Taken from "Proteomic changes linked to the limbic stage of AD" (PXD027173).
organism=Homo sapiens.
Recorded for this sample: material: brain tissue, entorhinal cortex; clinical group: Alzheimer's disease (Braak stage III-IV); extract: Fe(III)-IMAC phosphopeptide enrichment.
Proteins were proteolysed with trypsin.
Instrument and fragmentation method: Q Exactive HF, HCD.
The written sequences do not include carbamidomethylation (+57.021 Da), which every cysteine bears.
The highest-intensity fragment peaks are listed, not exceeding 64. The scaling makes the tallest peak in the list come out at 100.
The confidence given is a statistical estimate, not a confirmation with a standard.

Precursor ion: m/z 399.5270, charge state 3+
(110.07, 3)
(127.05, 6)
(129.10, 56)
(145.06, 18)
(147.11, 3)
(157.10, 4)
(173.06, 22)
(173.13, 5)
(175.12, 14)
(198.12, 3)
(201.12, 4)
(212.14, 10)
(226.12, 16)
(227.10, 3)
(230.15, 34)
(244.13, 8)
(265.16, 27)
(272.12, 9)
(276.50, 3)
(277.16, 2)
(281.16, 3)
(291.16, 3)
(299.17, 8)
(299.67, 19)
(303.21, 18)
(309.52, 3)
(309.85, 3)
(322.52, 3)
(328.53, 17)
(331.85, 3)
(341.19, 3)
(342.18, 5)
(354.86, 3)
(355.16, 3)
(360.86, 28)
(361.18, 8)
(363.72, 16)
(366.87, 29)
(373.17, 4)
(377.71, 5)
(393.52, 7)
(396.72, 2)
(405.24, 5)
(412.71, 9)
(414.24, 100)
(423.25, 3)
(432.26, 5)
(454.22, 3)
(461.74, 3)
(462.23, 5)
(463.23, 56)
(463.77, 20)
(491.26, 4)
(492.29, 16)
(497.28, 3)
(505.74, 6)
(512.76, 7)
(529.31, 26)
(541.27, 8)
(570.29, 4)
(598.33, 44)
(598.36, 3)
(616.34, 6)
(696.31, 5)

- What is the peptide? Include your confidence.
  #1 DGVTKS[+79.9663]PEKR [0.99]

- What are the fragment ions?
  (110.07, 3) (unassigned)
(127.05, 6) (unassigned)
(129.10, 56) (internal GV-CO)
(145.06, 18) (a2)
(147.11, 3) (unassigned)
(157.10, 4) (internal GV)
(173.06, 22) (b2)
(173.13, 5) (internal VT-CO)
(175.12, 14) (y1)
(198.12, 3) (unassigned)
(201.12, 4) (internal VT)
(212.14, 10) (internal TK-H2O)
(226.12, 16) (unassigned)
(227.10, 3) (internal PE)
(230.15, 34) (internal TK)
(244.13, 8) (a3)
(265.16, 27) (y4²⁺)
(272.12, 9) (b3)
(276.50, 3) (unassigned)
(277.16, 2) (unassigned)
(281.16, 3) (unassigned)
(291.16, 3) (unassigned)
(299.17, 8) (unassigned)
(299.67, 19) (y5-H3PO4²⁺)
(303.21, 18) (y2)
(309.52, 3) (unassigned)
(309.85, 3) (unassigned)
(322.52, 3) (unassigned)
(328.53, 17) (unassigned)
(331.85, 3) (unassigned)
(341.19, 3) (unassigned)
(342.18, 5) (y8³⁺)
(354.86, 3) (unassigned)
(355.16, 3) (b4-H2O)
(360.86, 28) (unassigned)
(361.18, 8) (y9³⁺)
(363.72, 16) (y6-H3PO4²⁺)
(366.87, 29) (precursor-H3PO4³⁺)
(373.17, 4) (b4)
(377.71, 5) (unassigned)
(393.52, 7) (precursor-H2O³⁺)
(396.72, 2) (unassigned)
(405.24, 5) (unassigned)
(412.71, 9) (y6²⁺)
(414.24, 100) (unassigned)
(423.25, 3) (unassigned)
(432.26, 5) (y3)
(454.22, 3) (y7-H2O²⁺)
(461.74, 3) (unassigned)
(462.23, 5) (unassigned)
(463.23, 56) (y7²⁺)
(463.77, 20) (y8-H3PO4²⁺)
(491.26, 4) (unassigned)
(492.29, 16) (y9-H3PO4²⁺)
(497.28, 3) (unassigned)
(505.74, 6) (unassigned)
(512.76, 7) (y8²⁺)
(529.31, 26) (y4)
(541.27, 8) (y9²⁺)
(570.29, 4) (b6-H3PO4)
(598.33, 44) (y5-H3PO4)
(598.36, 3) (unassigned)
(616.34, 6) (unassigned)
(696.31, 5) (y5)